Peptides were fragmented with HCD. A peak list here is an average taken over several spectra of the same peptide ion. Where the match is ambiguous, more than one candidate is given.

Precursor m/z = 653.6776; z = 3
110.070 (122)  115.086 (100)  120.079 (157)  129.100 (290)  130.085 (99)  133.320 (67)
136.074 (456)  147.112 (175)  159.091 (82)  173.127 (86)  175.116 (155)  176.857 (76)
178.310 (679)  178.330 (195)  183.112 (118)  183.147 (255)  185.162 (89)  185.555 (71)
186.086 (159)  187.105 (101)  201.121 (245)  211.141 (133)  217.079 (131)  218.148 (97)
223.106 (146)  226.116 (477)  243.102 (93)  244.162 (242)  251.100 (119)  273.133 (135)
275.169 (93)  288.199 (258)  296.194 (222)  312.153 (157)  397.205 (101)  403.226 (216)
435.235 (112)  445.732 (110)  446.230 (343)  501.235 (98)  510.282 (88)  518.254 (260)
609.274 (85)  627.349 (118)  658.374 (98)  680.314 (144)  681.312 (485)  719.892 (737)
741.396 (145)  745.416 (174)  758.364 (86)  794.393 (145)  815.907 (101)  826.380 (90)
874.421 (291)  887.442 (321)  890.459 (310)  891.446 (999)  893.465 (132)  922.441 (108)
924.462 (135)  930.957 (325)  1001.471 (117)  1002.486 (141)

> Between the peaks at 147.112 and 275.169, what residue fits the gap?
That is a gap of 128.057, so it matches glutamine (Q) (residue mass 128.059).

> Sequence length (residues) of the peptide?
Number of residues: 18.

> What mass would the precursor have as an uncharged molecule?
Evaluating 3 × (m/z − 1.00728) gives 1958.011 Da.

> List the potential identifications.
LSIVDVNAGAQPLYN(deam)QQK
Assignment confidence: firm, 99%
Not ruled out: nothing close

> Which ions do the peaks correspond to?
y1-H2O (129.100), y1-NH3 (130.085), immonium Y (136.074), y1 (147.112), a2 (173.127), b2-H2O (183.112), b2 (201.121), internal-NAG (243.102), y2 (275.169), b3-H2O (296.194), y3 (403.226), y7^2+ (446.230), y4-NH3 (501.235), b5-H2O (510.282), y4 (518.254), y5 (681.312), b7 (741.396), y6 (794.393), y7-NH3 (874.421), y7 (891.446), y8-NH3 (1002.486)

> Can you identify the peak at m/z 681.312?
Peak at m/z 681.312, assigned y5: the last 5 residues (YNQQK), charge 1+.

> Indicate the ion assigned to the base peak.
That's y7 at m/z 891.446, in other words the last 7 residues (PLYNQQK), charge 1+.